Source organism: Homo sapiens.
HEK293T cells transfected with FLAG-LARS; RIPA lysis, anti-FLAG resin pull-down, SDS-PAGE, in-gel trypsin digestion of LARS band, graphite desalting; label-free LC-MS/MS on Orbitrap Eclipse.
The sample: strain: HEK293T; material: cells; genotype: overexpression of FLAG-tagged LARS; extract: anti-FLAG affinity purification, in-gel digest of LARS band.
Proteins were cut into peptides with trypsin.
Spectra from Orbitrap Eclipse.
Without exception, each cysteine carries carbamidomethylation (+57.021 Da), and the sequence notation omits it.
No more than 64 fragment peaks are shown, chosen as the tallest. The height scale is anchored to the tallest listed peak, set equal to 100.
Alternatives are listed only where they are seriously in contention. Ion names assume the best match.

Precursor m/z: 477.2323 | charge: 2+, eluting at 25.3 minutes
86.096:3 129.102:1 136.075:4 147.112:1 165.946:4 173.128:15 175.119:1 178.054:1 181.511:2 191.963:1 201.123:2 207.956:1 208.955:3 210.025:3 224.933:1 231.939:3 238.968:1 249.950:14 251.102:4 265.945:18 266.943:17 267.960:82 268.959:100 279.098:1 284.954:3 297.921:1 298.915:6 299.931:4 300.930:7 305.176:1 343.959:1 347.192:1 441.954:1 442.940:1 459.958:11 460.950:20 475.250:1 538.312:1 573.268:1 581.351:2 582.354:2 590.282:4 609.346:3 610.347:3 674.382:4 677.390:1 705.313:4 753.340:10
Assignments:
  147.112 y1
  347.192 y3
  475.250 y4
  590.282 y5
  753.340 y6
  201.123 b2
  129.102 y1-18
  173.128 a2
  86.096 Imm-L/I
  136.075 Imm-Y
Peptide call: SLYDQAEK - 80%